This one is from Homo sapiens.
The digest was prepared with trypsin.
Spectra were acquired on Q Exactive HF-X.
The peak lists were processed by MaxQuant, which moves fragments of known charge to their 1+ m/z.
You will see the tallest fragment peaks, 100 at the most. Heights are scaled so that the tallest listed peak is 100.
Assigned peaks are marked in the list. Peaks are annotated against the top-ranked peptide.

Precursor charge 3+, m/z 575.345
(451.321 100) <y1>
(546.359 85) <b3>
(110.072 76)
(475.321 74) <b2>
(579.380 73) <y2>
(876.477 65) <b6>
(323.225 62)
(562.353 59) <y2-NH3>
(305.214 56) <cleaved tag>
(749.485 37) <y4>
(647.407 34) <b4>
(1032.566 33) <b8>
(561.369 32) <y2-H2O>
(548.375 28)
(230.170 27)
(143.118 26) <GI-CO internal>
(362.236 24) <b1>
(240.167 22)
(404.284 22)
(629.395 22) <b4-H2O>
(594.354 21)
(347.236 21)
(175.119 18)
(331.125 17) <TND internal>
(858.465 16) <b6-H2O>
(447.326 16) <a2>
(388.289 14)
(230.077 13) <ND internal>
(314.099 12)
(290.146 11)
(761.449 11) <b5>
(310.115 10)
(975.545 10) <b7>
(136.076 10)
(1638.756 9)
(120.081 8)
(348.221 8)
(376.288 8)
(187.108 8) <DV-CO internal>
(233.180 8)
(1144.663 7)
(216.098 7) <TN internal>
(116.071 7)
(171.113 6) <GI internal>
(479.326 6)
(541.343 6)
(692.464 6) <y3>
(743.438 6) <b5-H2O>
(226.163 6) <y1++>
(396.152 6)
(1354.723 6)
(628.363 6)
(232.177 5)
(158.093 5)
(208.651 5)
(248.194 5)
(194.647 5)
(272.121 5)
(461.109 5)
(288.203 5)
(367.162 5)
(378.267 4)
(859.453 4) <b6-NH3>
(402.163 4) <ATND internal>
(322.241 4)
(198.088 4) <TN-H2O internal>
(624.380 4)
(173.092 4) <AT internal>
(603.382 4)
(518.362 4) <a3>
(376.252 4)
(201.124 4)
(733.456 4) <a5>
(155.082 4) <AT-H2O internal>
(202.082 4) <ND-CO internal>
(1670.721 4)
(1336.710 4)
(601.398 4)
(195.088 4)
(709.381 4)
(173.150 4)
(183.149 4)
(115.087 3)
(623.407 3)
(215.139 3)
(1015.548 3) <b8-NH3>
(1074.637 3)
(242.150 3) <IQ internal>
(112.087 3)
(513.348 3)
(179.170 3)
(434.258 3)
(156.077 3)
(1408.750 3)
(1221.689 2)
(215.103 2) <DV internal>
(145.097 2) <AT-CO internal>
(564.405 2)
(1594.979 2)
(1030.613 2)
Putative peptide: [TMTpro]-GIATNDVGIQK[TMTpro] (confidence 99%)
Calculated monoisotopic mass: 1723.0125 Da
Intensity explained: 61%
Cleavages seen: 10 of 10
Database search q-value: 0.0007
From protein: Electron transfer flavoprotein-ubiquinone oxidoreductase, mitochondrial (ETFDH, Q16134)
Position in protein: 213-223
Taxon: Homo sapiens
Precursor neutral mass: 1723.013 Da
Order not shown by the fragments: none